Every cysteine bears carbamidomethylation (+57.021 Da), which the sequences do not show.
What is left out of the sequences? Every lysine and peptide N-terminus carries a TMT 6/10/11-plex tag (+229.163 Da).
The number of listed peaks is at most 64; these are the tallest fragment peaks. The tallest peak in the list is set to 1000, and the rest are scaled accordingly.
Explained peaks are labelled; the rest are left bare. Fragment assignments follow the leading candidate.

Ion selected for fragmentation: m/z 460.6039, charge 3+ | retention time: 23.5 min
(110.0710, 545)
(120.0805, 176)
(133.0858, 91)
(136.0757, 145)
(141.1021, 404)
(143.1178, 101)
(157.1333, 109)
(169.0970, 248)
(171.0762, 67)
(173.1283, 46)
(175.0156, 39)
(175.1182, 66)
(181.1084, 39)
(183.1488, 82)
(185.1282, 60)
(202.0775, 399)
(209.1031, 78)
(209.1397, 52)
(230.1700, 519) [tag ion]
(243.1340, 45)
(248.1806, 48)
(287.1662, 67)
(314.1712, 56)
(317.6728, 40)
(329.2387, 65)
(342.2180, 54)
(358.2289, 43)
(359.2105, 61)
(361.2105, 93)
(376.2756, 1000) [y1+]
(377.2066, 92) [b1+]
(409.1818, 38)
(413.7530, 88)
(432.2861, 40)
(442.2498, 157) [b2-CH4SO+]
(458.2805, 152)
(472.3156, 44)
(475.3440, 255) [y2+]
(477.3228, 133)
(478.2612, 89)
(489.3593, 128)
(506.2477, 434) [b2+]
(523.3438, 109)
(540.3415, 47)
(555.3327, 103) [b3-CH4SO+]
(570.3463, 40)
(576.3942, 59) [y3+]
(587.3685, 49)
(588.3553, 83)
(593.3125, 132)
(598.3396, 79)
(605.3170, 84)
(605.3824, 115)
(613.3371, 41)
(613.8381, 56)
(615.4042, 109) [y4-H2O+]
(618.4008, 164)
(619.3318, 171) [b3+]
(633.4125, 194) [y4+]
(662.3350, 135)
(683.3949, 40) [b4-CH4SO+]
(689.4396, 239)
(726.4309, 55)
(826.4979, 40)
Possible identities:
* M(ox)ELQGTVK (confidence 99%)
PTMs: oxidation on M1; Intensity explained: 36%; Bonds covered: 7 of 7; Precursor neutral mass: 1378.790 Da

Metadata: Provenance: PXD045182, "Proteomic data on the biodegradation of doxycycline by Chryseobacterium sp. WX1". The sample is from Chryseobacterium sp. P567. Sample conditions: strain: WX1; material: cells; time: 24 h; medium: doxycycline degradation medium. The digestion used trypsin. Fragmentation: HCD; instrument: Orbitrap Exploris 480.